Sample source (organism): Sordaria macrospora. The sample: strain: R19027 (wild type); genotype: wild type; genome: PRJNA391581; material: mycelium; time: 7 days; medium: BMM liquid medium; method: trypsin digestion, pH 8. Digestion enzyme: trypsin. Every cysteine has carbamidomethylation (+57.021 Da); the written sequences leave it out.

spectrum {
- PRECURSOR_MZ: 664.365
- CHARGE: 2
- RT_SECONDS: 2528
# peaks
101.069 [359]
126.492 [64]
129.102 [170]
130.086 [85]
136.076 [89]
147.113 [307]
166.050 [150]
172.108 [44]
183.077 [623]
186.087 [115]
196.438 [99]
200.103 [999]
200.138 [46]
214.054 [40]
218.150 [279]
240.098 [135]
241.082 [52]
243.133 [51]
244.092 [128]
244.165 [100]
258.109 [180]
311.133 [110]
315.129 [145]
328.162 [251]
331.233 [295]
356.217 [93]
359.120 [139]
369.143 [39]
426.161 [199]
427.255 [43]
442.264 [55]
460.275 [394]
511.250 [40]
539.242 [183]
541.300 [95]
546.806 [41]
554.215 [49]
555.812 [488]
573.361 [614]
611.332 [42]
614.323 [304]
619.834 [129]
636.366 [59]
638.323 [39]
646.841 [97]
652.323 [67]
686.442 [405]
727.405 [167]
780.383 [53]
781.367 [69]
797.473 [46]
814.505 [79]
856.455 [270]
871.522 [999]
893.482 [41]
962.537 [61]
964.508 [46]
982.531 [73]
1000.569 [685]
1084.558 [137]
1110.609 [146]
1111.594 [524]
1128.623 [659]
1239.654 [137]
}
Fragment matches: {"y_1": 147.113, "y_2": 218.150, "y_3": 331.233, "y_4": 460.275, "y_5": 573.361, "y_6": 686.442, "y_7": 814.505, "y_8": 871.522, "y_9": 1000.569, "y_10": 1128.623, "b_2": 200.103, "b_3": 328.162, "y_1-H2O": 129.102, "y_1-NH3": 130.086, "y_2-H2O": 200.138, "y_4-H2O": 442.264, "y_7-NH3": 797.473, "y_8-H2O²⁺": 427.255, "y_10-H2O": 1110.609, "y_10-NH3": 1111.594, "y_10-H2O²⁺": 555.812, "y_11-NH3": 1239.654, "y_11-H2O²⁺": 619.834, "b_2-NH3": 183.077, "b_3-NH3": 311.133, "a_2": 172.108, "internal GQ": 186.087, "internal QE-H2O": 240.098, "internal LE": 243.133, "internal QE": 258.109, "internal QEG": 315.129, "internal ILE": 356.217, "imm(Q)": 101.069}
Best hit: AQQEGQILELAK
Estimated confidence: near certain, 99%
Modifications: none
Molecular formula: C57H98N16O20
Explained intensity: 76%
Bonds covered: 10 of 11
Organism: Sordaria macrospora
Measured neutral mass: 1326.715 Da
Residues whose order the peaks leave open: A1-Q2
Likely interfering peptide: NEDIELGPVEGR (2+), giving b_2 244.092, b_3 359.120, y_6 614.323, y_7 727.405, y_8 856.455, y_10 1084.558